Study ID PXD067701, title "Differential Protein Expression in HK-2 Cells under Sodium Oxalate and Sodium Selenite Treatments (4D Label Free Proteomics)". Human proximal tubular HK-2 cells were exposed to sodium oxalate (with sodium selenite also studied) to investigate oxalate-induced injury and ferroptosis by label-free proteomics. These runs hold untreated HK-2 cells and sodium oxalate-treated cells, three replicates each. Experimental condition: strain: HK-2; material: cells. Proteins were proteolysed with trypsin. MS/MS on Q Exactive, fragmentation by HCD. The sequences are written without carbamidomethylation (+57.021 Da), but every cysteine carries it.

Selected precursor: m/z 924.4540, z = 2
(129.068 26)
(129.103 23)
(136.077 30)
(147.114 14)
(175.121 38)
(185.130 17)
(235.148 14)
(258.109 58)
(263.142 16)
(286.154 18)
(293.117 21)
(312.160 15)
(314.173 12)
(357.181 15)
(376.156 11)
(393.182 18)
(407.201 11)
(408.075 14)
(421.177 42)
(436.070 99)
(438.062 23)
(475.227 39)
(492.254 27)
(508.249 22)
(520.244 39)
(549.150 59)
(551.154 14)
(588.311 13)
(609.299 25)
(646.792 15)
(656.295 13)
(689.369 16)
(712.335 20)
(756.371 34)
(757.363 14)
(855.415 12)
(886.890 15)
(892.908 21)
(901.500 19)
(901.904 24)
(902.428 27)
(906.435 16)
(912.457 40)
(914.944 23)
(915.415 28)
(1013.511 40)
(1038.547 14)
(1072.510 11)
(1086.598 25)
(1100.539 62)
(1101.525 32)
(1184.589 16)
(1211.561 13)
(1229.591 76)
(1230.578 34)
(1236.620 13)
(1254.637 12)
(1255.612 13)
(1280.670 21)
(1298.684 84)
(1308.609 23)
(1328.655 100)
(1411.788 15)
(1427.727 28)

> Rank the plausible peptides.
GAEYVVESTGVFTTMEK, probability 0.99

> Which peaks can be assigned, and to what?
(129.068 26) [b2]
(129.103 23) [y1-H2O]
(136.077 30) [immonium Y]
(147.114 14) [y1]
(175.121 38) [unknown]
(185.130 17) [unknown]
(235.148 14) [unknown]
(258.109 58) [b3]
(263.142 16) [unknown]
(286.154 18) [unknown]
(293.117 21) [unknown]
(312.160 15) [unknown]
(314.173 12) [unknown]
(357.181 15) [unknown]
(376.156 11) [unknown]
(393.182 18) [a4]
(407.201 11) [y3]
(408.075 14) [unknown]
(421.177 42) [b4]
(436.070 99) [unknown]
(438.062 23) [unknown]
(475.227 39) [unknown]
(492.254 27) [a5]
(508.249 22) [y4]
(520.244 39) [b5]
(549.150 59) [unknown]
(551.154 14) [unknown]
(588.311 13) [unknown]
(609.299 25) [y5]
(646.792 15) [unknown]
(656.295 13) [unknown]
(689.369 16) [unknown]
(712.335 20) [unknown]
(756.371 34) [y6]
(757.363 14) [unknown]
(855.415 12) [unknown]
(886.890 15) [unknown]
(892.908 21) [unknown]
(901.500 19) [unknown]
(901.904 24) [unknown]
(902.428 27) [unknown]
(906.435 16) [unknown]
(912.457 40) [y8]
(914.944 23) [unknown]
(915.415 28) [unknown]
(1013.511 40) [y9]
(1038.547 14) [unknown]
(1072.510 11) [unknown]
(1086.598 25) [unknown]
(1100.539 62) [y10]
(1101.525 32) [unknown]
(1184.589 16) [unknown]
(1211.561 13) [y11-H2O]
(1229.591 76) [y11]
(1230.578 34) [unknown]
(1236.620 13) [unknown]
(1254.637 12) [unknown]
(1255.612 13) [unknown]
(1280.670 21) [unknown]
(1298.684 84) [unknown]
(1308.609 23) [unknown]
(1328.655 100) [y12]
(1411.788 15) [unknown]
(1427.727 28) [y13]

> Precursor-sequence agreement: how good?
From the calculated m/z, 924.4402, an error of +14.9 ppm follows.

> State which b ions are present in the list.
b2, b3, b4 and b5.

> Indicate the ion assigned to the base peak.
That peak, m/z 1328.655, is y12: the last 12 residues (VESTGVFTTMEK), charge 1+.

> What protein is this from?
Glyceraldehyde-3-phosphate dehydrogenase (GAPDH, P04406), residues 91 to 107.